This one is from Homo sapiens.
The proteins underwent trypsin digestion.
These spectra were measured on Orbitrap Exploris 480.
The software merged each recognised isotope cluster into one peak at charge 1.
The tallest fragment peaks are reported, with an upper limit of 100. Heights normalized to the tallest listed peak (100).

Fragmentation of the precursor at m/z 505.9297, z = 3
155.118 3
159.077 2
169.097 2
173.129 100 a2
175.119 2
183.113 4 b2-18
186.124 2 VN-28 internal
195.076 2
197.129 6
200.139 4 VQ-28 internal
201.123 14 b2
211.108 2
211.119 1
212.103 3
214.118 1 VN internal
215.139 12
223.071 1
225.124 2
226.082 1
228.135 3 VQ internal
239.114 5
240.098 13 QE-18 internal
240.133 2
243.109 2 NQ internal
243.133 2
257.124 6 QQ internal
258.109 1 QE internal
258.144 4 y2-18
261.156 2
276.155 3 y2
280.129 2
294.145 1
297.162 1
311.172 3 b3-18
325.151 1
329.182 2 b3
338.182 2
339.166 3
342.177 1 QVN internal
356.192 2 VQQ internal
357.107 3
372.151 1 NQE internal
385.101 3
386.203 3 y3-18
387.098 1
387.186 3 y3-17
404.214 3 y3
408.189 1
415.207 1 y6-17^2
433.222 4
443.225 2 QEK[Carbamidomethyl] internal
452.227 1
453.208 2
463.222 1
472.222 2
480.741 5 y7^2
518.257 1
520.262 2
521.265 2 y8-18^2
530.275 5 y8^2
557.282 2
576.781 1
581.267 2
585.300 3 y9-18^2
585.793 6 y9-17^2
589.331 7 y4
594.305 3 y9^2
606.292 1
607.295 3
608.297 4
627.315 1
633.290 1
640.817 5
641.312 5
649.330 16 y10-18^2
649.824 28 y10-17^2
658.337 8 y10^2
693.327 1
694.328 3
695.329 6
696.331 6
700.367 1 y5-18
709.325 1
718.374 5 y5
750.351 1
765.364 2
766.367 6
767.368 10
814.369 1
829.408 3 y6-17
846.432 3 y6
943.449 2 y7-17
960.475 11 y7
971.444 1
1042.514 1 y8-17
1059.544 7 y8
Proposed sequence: TVQQVNQEK[Carbamidomethyl]QEK (90%)
Calculated monoisotopic mass: 1514.7689 Da
Intensity explained: 67%
Cleavages seen: 9 of 11
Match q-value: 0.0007
Protein: DNA repair protein RAD50 (RAD50, Q92878)
Location: 824-835
Taxon: Homo sapiens
Precursor neutral mass: 1514.767 Da